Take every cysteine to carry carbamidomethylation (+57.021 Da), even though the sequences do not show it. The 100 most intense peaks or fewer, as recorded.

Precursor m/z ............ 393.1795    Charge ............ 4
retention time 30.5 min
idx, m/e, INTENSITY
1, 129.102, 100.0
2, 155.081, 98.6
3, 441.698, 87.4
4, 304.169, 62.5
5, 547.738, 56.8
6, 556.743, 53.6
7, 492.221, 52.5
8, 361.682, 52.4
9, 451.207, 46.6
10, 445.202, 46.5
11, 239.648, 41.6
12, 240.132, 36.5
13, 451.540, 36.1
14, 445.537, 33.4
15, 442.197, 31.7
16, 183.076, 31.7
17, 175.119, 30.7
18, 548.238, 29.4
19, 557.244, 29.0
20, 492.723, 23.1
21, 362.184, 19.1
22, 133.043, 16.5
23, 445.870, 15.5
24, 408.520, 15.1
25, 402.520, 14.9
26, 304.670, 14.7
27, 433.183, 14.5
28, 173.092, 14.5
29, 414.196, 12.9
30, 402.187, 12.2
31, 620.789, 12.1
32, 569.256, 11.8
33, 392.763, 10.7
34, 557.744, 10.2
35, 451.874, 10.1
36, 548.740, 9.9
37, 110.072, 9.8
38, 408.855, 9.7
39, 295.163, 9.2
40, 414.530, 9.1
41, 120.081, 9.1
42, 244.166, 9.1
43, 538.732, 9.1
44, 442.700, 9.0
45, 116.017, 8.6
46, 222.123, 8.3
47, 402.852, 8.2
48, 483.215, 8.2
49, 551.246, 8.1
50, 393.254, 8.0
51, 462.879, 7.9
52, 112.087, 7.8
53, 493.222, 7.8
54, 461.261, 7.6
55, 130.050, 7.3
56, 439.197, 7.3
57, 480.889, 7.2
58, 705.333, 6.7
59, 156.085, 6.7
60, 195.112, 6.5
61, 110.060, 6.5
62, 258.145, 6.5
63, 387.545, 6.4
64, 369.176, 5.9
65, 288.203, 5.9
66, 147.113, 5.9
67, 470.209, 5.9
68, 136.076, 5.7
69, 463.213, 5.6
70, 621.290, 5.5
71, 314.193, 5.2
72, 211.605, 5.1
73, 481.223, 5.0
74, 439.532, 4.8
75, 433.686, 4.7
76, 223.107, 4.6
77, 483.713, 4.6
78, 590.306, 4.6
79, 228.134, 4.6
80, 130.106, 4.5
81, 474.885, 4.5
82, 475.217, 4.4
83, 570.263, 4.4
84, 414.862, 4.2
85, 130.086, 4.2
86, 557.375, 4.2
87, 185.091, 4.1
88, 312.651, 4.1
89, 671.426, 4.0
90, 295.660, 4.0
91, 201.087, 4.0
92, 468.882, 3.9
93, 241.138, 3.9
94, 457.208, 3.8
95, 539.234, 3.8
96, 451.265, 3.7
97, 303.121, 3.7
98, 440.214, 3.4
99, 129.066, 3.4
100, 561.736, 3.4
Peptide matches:
1. EAEKETCDEFRR - 0.99
Chemical formula: C63H100N20O25S
Calculated monoisotopic mass: 1568.6889 Da
Error: -0.0 ppm
Matched intensity: 57%
Backbone bonds with an ion: 10 of 11
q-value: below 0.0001
Neutral mass: 1568.689 Da
Stretches of unproven order: F10-R11
Peak annotations: 175.119 [y1] | 239.648 [y3^2+] | 304.169 [y4^2+] | 361.682 [y5^2+] | 441.698 [y6^2+] | 492.221 [y7^2+] | 556.743 [y8^2+] | 620.789 [y9^2+] | 414.196 [y9^3+] | 457.208 [y10^3+] | 480.889 [y11^3+] | 201.087 [b2] | 314.193 [y2-NH3] | 461.261 [y3-NH3] | 590.306 [y4-NH3] | 295.163 [y4-H2O^2+] | 705.333 [y5-NH3] | 433.183 [y6-NH3^2+] | 483.215 [y7-H2O^2+] | 547.738 [y8-H2O^2+] | 183.076 [b2-H2O] | 440.214 [b4-H2O] | 569.256 [b5-H2O] | 173.092 [a2] | 240.132 [internal-EK-H2O] | 258.145 [internal-EK] | 112.087 [immonium R-NH3] | 120.081 [immonium F] | 133.043 [immonium C(cam)] | 241.138 [internal-EK-H2O isotope] | 304.670 [y4^2+ isotope] | 362.184 [y5^2+ isotope] | 414.530 [y9^3+ isotope] | 414.862 [y9^3+ 2nd isotope] | 433.686 [y6-NH3^2+ isotope] | 442.197 [y6^2+ isotope] | 442.700 [y6^2+ 2nd isotope] | 481.223 [y11^3+ isotope] | 483.713 [y7-H2O^2+ isotope] | 492.723 [y7^2+ isotope] | 493.222 [y7^2+ 2nd isotope] | 548.238 [y8-H2O^2+ isotope] | 548.740 [y8-H2O^2+ 2nd isotope] | 557.244 [y8^2+ isotope] | 557.744 [y8^2+ 2nd isotope] | 570.263 [b5-H2O isotope] | 621.290 [y9^2+ isotope]

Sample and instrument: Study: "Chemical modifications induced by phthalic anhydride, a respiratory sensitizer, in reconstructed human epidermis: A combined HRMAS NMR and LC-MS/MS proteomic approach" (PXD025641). organism=Homo sapiens. Recorded for this sample: material: reconstructed human epidermis. The protein sample was treated with trypsin for digestion. Data were collected on Q Exactive HF.